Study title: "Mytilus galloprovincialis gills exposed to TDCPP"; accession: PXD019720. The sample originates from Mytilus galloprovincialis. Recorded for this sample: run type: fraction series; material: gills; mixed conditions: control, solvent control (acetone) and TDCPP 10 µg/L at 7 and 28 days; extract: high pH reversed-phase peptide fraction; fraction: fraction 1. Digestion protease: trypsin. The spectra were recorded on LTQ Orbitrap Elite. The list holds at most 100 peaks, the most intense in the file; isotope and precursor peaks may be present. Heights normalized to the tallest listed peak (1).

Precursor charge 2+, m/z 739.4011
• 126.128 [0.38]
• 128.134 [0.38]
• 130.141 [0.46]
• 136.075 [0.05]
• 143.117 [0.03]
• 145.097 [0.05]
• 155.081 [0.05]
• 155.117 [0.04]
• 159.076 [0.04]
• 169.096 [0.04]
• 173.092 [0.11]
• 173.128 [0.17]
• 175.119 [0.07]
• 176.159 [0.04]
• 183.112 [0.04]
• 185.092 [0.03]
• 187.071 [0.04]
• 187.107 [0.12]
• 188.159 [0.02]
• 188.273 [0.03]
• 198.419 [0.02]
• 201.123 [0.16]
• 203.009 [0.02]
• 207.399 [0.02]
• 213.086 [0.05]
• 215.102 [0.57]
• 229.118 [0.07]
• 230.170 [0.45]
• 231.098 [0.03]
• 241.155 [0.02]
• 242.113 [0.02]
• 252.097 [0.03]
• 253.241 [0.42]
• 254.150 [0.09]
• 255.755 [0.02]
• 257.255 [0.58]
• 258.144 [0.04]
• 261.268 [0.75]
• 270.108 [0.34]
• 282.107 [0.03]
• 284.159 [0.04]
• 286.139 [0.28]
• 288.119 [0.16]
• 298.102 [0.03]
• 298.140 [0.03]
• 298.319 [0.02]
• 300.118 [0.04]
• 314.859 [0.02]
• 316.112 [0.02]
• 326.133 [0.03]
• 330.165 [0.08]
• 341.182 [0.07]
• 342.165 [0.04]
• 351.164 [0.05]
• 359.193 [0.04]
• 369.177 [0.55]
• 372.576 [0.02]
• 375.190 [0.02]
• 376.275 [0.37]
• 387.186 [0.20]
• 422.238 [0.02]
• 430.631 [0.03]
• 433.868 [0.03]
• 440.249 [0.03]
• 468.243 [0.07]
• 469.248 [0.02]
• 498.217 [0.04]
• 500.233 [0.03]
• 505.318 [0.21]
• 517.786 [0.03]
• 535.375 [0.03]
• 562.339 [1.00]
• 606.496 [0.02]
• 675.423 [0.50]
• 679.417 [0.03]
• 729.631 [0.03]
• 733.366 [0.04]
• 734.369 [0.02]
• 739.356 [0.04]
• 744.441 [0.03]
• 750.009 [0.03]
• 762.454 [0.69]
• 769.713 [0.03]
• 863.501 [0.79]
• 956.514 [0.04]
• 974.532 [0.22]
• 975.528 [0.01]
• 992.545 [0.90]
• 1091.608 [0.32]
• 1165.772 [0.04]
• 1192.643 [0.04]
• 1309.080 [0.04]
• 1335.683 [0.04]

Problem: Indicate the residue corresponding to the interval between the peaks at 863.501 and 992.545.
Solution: The spacing comes out at 129.044. That corresponds to glutamate (E), residue mass 129.043.

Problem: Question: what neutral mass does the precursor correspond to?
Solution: The value is 1476.788 Da, the product of (m/z − 1.00728) and 2.

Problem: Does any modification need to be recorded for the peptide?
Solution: Yes. The peptide carries the following: a TMT 6/10/11-plex tag on K12.

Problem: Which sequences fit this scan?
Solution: VDATVETSLGEK[TMT6plex]
Match confidence: 99%

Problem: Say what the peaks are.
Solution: 376.28 y1, 505.32 y2, 562.34 y3, 675.42 y4, 762.45 y5, 863.50 y6, 992.55 y7, 1091.61 y8, 215.10 b2, 286.14 b3, 387.19 b4, 744.44 y5-H2O, 974.53 y7-H2O, 369.18 b4-H2O, 468.24 b5-H2O, 187.11 a2, 258.14 a3, 359.19 a4, 145.10 int AT-CO, 155.08 int AT-H2O, 159.08 int DA-CO, 173.09 int AT, 173.13 int TV-CO, 183.11 int TV-H2O, 187.07 int DA, 201.12 int TV, 213.09 int ET-H2O, 229.12 int VE, 231.10 int ET, 270.11 int DAT-H2O, 288.12 int DAT, 330.17 int TVE, 230.17 tag ion, 126.13 reporter, 128.13 reporter, 130.14 reporter, 469.25 b5-H2O isotope, 975.53 y7-H2O isotope

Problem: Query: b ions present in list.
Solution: b2, b3 and b4.

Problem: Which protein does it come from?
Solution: Protein disulfide-isomerase (MGAL_10B011470, A0A8B6EJ02), residues 81 to 92; number of other genes with the same peptide: 1.